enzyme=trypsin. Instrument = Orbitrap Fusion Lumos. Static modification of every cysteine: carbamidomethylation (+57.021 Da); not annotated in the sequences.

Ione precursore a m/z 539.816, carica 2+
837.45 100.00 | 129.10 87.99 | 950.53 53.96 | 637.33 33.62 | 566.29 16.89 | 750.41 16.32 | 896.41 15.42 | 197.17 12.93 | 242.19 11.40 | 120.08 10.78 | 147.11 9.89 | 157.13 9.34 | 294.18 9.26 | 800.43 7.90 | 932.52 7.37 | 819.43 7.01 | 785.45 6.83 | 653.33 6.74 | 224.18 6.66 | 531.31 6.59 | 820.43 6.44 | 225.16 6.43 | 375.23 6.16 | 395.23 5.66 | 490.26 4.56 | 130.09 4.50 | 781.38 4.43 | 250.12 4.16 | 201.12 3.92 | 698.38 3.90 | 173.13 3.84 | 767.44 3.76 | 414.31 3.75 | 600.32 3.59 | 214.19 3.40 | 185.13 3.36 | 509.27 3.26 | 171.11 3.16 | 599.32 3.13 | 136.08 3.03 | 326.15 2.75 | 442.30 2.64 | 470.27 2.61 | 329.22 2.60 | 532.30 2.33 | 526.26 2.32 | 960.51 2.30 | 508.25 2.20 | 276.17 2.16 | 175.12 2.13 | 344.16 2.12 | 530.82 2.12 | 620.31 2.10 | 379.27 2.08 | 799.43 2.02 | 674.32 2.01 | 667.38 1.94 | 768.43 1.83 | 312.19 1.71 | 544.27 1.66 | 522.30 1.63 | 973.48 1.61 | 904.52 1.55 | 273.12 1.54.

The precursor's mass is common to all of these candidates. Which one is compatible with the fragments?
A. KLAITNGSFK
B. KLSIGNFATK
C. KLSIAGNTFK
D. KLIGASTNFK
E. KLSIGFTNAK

C, KLSIAGNTFK. Series b and y, matched ions: 8 for A, 9 for B, 14 for C, 8 for D and 9 for E.

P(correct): 99%
Assignments:
immonium F: 120.08
y1-H2O: 129.10
y1-NH3: 130.09
y1: 147.11
LS-CO internal: 173.13
LS internal: 201.12
a2: 214.19
b2-H2O: 224.18
b2-NH3: 225.16
b2: 242.19
GNT internal: 273.12
y2-H2O: 276.17
y2: 294.18
b3-NH3: 312.19
b3: 329.22
AGNT internal: 344.16
y3: 395.23
a4: 414.31
b4: 442.30
y4: 509.27
parent-H2O^2: 530.82
parent-NH3^2: 531.31
y5: 566.29
y6: 637.33
b7-NH3: 667.38
y7: 750.41
b8-H2O: 767.44
b8-NH3: 768.43
b8: 785.45
y8-H2O: 819.43
y8-NH3: 820.43
y8: 837.45
a9: 904.52
b9: 932.52
y9: 950.53
Probably mixed in: AIDQYDSIR (2+, m/z 540.77): y1 175.12, b2 185.13, y3 375.23, y4 490.26, y5 653.33, y6 781.38, y7 896.41